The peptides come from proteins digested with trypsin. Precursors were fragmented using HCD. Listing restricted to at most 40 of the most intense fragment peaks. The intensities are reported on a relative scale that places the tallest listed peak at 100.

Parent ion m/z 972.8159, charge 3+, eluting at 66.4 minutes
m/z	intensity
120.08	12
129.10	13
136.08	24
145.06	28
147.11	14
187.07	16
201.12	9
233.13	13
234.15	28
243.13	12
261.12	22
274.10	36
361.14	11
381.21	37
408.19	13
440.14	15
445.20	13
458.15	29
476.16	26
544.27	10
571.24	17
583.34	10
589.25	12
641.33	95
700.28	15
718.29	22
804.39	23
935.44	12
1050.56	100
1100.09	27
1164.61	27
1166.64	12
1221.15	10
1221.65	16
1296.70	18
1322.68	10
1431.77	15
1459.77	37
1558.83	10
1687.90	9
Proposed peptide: SGESDLEVPIAIRPTSETVMYPYFSK
P(correct): 0.99
PTMs: none
Elemental formula: C131H202N30O43S
Theoretical neutral mass: 2915.4263 Da
Error: -0.1 ppm
Explained intensity: 84%
Bond coverage: 14 of 25
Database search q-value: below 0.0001
Neutral mass: 2915.426 Da
Order not fixed by the main ion series: S1-G2, P9-V19
Identified fragments: 120.08 imm. F; 129.10 y1-H2O; 136.08 imm. Y; 145.06 b2; 147.11 y1; 187.07 int(GE); 201.12 int(TV); 233.13 int(YP-CO); 234.15 y2; 243.13 int(LE); 261.12 int(YP); 274.10 b3; 361.14 b4; 381.21 y3; 408.19 int(PYF); 445.20 int(ESDL); 458.15 b5-H2O; 476.16 b5; 544.27 y4; 571.24 b6-H2O; 589.25 b6; 641.33 y5; 700.28 b7-H2O; 718.29 b7; 804.39 y6; 935.44 y7; 1050.56 y18 2+; 1100.09 y19 2+; 1164.61 y20 2+; 1221.15 y21 2+; 1221.65 y21 2+ iso1